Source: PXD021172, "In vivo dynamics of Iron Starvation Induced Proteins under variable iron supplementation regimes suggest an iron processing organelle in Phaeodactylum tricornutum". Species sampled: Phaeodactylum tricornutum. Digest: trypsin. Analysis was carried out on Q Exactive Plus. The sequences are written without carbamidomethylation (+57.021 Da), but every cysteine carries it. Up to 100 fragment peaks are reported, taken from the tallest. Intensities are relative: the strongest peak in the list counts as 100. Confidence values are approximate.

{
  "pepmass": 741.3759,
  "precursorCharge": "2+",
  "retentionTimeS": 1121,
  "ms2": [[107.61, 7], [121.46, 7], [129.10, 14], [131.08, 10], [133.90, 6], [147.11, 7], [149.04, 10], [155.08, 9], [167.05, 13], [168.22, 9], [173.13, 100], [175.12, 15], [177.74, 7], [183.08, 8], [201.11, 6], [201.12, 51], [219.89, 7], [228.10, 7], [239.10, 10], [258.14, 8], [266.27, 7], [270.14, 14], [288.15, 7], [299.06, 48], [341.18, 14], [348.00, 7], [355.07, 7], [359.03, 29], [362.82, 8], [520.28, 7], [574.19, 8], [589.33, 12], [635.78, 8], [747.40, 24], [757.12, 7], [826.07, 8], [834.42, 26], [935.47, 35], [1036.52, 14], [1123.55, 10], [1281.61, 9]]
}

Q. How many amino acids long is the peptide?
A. 15 residues long.

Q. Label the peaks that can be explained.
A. 147.11 [y1]; 589.33 [y5]; 747.40 [y7]; 834.42 [y8]; 935.47 [y9]; 1036.52 [y10]; 1123.55 [y11]; 1281.61 [y13]; 201.12 [b2]; 288.15 [b3]; 129.10 [y1-H2O]; 258.14 [y2-NH3]; 270.14 [b3-H2O]; 341.18 [b4-H2O]; 173.13 [a2]

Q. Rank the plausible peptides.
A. SISASTTSSASNIQK
Match probability: 99%
Lower-ranked matches: none

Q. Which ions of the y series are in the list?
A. y1, y5, y7, y8, y9, y10, y11 and y13.

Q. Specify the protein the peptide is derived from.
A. Uncharacterized protein (PTTT1_LOCUS25346, A0A8J9TDP9), residues 240 to 254.

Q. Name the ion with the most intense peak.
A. m/z 173.13 is a2: the first 2 residues (SI), charge 1+, minus CO.

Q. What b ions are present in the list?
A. b2 and b3.